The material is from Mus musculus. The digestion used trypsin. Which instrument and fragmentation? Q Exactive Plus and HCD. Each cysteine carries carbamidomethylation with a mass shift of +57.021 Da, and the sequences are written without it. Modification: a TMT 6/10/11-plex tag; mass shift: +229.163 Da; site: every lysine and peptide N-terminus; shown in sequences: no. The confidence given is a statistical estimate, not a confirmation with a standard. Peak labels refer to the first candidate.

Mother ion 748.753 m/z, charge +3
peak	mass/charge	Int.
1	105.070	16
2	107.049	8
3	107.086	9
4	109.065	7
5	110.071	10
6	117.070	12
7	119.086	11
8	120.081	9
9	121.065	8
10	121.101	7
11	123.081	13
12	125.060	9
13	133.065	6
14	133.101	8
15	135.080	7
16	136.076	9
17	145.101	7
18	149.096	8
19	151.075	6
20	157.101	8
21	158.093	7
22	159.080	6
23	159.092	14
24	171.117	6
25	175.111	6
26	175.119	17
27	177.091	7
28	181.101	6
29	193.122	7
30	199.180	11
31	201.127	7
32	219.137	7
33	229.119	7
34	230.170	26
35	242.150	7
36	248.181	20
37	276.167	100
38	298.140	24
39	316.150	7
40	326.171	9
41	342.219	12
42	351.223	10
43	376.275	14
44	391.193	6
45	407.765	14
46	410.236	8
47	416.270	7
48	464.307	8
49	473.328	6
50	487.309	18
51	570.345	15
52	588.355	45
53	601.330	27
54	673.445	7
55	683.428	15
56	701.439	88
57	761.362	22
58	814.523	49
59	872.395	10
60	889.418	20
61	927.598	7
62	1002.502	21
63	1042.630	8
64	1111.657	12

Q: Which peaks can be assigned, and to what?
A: y1 +R at 175.119; y2 +T at 276.167; y3 +D at 391.193; y5 +PI at 601.330; y6 +C at 761.362; y7 +Q at 889.418; y8 +L at 1002.502; b2 +SV at 416.270; b3 +A at 487.309; b4 +T at 588.355; b5 +L at 701.439; b6 +I at 814.523; b8 +LD at 1042.630; y1-17 at 158.093; y7-17 at 872.395; b4-18 at 570.345; b5-18 at 683.428; b9-18 at 1111.657; a5 at 673.445; LD internal at 229.119; LQ internal at 242.150; LDS-18 internal at 298.140; LDS internal at 316.150; PID internal at 326.171; tag ion at 230.170

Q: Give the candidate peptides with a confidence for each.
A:
  SVATLILDSLLQCPIDTR (99%)

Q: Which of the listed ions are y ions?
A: y1, y2, y3, y5, y6, y7 and y8.

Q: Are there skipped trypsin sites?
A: Count: 0.

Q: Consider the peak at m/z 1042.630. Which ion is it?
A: m/z 1042.630 is b8: the first 8 residues (SVATLILD), charge 1+.